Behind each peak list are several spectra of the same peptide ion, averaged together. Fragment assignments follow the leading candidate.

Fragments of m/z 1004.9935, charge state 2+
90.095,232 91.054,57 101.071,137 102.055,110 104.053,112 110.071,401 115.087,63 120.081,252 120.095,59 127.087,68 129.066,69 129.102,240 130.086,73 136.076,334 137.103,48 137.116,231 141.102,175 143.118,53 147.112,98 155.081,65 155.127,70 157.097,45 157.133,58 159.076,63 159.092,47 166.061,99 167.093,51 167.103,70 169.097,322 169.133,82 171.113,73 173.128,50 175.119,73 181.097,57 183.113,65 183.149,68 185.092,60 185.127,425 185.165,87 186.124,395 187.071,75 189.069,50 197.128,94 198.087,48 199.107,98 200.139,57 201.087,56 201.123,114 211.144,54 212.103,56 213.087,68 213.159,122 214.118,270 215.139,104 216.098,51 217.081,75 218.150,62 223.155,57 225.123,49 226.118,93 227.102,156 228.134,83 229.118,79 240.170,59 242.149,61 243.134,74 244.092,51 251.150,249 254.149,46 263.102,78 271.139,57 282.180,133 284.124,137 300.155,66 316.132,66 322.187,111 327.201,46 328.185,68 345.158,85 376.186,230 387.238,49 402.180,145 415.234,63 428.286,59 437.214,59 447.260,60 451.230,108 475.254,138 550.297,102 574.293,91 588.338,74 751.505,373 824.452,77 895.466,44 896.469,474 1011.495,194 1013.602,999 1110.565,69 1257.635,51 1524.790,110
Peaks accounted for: 214.12 -> b2+ +NV, 345.16 -> b3+ +M, 402.18 -> b4+ +G, 159.08 -> y1-NH3+, 216.10 -> y2-NH3+, 186.12 -> a2+, 101.07 -> imm. Q, 102.06 -> imm. E, 104.05 -> imm. M, 120.08 -> imm. F
Hits:
#1 NVMGVPAVFVN[Deamidated]GK[Deamidated]EFGQGR[Deamidated] - weak, 50%
#2 NVMGVPAVFVNGK[Deamidated]EFGQ[Deamidated]GR[Deamidated] - very weak, 5%

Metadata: The sample was sourced from Escherichia coli. Precursors were fragmented using HCD.